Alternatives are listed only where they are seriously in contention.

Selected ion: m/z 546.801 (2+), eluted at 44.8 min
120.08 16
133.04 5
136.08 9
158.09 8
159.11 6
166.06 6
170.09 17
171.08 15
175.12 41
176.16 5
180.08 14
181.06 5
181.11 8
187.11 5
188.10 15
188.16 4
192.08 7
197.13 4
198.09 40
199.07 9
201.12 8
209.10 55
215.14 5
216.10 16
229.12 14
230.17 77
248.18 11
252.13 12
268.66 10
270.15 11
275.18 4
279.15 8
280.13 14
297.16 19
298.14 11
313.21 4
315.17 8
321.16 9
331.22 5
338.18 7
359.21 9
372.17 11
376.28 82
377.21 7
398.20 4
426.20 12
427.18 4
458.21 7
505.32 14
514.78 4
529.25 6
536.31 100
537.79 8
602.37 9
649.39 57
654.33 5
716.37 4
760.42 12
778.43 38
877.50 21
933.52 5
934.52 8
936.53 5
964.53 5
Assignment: [+42.0106]-AGVSSC[+57.0215]LK[+229.1629] (more likely than not); else [+42.0106]-AGVSSLC[+57.0215]K[+229.1629] (less likely)
Measured neutral mass: 1091.587 Da
Fragment ions under the best match:
C(cam) immonium 133.04
b2 171.08
intact tag 230.17
b3-18 252.13
b3 270.15
y1 376.28
b5-18 426.20
precursor-18^2+ 537.79
y3 649.39

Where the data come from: Derived from Mus musculus. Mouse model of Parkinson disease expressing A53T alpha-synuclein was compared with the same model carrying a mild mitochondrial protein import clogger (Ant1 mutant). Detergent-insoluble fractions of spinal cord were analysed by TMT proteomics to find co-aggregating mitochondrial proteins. The peptides result from digestion with trypsin. Measurements were performed with Orbitrap Fusion Lumos as the instrument.